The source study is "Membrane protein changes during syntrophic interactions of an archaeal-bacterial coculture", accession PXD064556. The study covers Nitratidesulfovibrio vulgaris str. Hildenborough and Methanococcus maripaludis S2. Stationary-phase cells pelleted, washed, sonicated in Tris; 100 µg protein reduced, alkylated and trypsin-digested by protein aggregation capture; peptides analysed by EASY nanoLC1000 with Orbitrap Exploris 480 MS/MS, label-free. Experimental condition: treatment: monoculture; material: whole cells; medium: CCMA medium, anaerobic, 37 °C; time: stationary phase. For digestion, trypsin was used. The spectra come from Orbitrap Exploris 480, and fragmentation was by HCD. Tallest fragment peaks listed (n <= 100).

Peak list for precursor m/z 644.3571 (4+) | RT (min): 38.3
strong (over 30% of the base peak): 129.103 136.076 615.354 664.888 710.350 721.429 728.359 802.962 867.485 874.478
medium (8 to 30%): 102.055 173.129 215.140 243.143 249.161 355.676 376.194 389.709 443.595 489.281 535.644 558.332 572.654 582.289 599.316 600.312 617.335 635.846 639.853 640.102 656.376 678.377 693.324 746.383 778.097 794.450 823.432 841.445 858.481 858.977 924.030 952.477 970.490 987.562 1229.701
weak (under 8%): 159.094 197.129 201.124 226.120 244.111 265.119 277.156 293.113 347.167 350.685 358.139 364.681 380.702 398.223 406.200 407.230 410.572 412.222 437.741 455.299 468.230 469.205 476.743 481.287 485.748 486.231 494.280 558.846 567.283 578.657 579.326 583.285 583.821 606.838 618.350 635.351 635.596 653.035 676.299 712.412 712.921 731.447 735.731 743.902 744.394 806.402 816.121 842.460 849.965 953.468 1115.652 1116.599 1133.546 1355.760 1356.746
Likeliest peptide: ELKNDQIEYIVNKLKEQINSR, confident, 99%
Molecular formula: C112H188N32O37 | Calculated mass: 2573.3813 Da | Share of listed intensity explained: 80% | Bond coverage: 15 of 20 | Order taken from the database: E1-L2, K3-N4, D5-Q6, N19-R21
Labelled peaks: 102.055 [a_1]; 136.076 [Imm-Y]; 215.140 [a_2]; 243.143 [b_4++]; 249.161 [internal-YI-CO]; 265.119 [internal-EY-CO]; 277.156 [internal-YI]; 293.113 [internal-EY]; 355.676 [b_6-H2O++]; 358.139 [internal-NDQ]; 364.681 [b_6++]; 376.194 [y_3]; 406.200 [internal-IEY]; 410.572 [y_10+++]; 412.222 [b_7-H2O++]; 437.741 [y_7++]; 443.595 [y_11+++]; 455.299 [internal-IVNK]; 476.743 [b_8-H2O++]; 481.287 [y_12+++]; 485.748 [b_8++]; 486.231 [internal-KNDQ]; 489.281 [y_4]; 494.280 [y_8++]; 535.644 [y_13+++]; 558.332 [y_9++]; 567.283 [b_9++]; 578.657 [y_14+++]; 582.289 [b_5-H2O]; 583.821 [y_19++++]; 600.312 [y_5-NH3]; 606.838 [y_10-NH3++]; 615.354 [y_10++]; 617.335 [y_5]; 639.853 [parent-H2O++++]; 640.102 [parent-NH3++++]; 656.376 [y_11-NH3++]; 664.888 [y_11++]; 710.350 [b_6-H2O]; 712.921 [y_12-NH3++]; 721.429 [y_12++]; 728.359 [b_6]; 746.383 [y_6]; 778.097 [y_19+++]; 794.450 [y_13-NH3++]; 802.962 [y_13++]; 823.432 [b_7-H2O]; 841.445 [b_7]; 842.460 [b_14-NH3++]; 858.481 [y_14-H2O++]; 858.977 [y_14-NH3++]; 867.485 [y_14++]; 874.478 [y_7]; 924.030 [y_15++]; 952.477 [b_8-H2O]; 953.468 [b_8-NH3]; 970.490 [b_8]; 987.562 [y_8]; 1115.652 [y_9]; 1133.546 [b_9]; 1229.701 [y_10]